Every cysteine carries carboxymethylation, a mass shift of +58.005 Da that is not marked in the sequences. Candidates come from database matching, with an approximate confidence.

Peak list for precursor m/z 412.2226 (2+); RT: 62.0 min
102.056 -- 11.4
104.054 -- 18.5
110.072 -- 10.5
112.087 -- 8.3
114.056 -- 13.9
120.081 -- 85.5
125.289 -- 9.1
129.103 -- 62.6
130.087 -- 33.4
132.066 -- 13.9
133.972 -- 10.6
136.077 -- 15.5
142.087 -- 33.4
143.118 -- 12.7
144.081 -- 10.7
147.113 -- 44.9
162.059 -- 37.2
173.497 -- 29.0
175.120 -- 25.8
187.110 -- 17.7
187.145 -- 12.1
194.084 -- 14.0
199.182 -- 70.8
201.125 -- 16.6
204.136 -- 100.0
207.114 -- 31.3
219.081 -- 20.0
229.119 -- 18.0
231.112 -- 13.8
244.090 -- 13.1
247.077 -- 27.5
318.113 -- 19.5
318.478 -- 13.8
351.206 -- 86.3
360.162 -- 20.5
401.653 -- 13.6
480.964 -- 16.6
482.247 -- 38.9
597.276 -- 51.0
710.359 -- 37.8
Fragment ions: 147.113 y1, 204.136 y2, 351.206 y3, 482.247 y4, 597.276 y5, 710.359 y6, 129.103 y1-H2O, 130.087 y1-NH3, 187.110 y2-NH3, 199.182 a2, 201.125 int LD-CO, 219.081 int DM-CO, 229.119 int LD, 247.077 int DM, 360.162 int LDM, 104.054 M immonium, 120.081 F immonium
Shortlist:
1. ILDMFGK (confident)
Formula: C38H62N8O10S
Error: -0.4 ppm
Cleavages seen: 6 of 6
Measured neutral mass: 822.431 Da

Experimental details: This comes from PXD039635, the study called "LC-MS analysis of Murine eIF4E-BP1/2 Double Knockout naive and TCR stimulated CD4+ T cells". The sample was taken from Mus musculus. Sample details: material: CD4+ T cells. Protease for the digest: trypsin. For these measurements the instrument was Orbitrap Fusion.